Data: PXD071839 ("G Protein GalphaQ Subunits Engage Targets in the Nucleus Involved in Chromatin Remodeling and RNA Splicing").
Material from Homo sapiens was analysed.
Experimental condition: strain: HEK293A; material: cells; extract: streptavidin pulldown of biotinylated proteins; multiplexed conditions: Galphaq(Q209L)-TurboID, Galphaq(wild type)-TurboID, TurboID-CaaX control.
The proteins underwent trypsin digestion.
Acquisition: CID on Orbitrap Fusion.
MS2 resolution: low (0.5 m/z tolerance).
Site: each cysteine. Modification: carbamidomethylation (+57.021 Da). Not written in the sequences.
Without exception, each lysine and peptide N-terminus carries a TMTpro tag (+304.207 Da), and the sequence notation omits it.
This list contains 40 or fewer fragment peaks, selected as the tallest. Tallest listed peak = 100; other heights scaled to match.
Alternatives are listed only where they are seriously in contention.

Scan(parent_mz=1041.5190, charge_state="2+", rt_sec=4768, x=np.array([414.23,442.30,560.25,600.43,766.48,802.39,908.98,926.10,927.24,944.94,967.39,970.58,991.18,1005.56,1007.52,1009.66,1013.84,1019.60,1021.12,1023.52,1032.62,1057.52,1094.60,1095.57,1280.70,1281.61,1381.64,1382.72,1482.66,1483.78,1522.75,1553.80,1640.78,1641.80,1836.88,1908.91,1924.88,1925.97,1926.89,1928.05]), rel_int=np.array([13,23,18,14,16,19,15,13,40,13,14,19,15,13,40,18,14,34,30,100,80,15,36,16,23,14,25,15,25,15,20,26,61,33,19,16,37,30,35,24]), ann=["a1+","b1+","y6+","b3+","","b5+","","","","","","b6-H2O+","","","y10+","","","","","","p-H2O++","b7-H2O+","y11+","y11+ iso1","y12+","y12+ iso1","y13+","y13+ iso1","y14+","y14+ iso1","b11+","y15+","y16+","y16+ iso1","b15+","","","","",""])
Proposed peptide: HSATTWSGQYVGGAEAR
Probability: 0.99
Formula: C84[13C]7H137N25[15N]2O29
Matched intensity: 55%
Backbone bonds with an ion: 9 of 16
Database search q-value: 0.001
From protein: Streptavidin (P22629)
Protein positions: 111-127
Protein's organism: Streptomyces avidinii
Observed mass: 2081.023 Da